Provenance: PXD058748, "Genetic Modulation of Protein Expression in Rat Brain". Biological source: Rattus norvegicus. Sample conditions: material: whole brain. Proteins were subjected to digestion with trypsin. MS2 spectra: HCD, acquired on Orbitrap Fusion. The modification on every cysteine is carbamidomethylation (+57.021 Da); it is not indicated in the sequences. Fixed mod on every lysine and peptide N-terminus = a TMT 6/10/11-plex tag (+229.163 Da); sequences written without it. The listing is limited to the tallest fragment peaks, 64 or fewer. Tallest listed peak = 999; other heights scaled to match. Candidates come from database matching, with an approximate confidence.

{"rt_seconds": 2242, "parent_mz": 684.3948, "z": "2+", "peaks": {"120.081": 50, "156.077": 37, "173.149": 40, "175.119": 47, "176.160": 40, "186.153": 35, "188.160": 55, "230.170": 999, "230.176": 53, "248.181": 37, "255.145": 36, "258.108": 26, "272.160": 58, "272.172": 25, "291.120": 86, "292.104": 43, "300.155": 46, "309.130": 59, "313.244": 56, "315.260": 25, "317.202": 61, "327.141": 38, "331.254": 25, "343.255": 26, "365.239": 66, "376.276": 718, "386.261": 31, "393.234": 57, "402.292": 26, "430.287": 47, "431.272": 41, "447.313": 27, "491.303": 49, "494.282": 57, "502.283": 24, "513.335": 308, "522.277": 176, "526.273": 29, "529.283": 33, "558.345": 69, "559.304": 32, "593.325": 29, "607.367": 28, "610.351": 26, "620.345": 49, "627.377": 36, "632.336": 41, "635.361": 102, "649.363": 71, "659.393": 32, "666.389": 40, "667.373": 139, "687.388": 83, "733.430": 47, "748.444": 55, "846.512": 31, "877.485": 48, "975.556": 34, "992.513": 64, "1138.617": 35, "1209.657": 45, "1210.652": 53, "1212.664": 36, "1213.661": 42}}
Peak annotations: 230.17 = cleaved tag, 365.24 = a1, 376.28 = y1, 393.23 = b1, 491.30 = y2, 494.28 = a2, 522.28 = b2, 607.37 = a3, 620.35 = y3, 635.36 = b3, 733.43 = y4, 748.44 = b4, 846.51 = y5, 877.49 = b5, 975.56 = y6, 992.51 = b6
Possible identities:
1. YELLEDK	50%
2. YELIEDK	50%
The sequence fits with Ile and with Leu.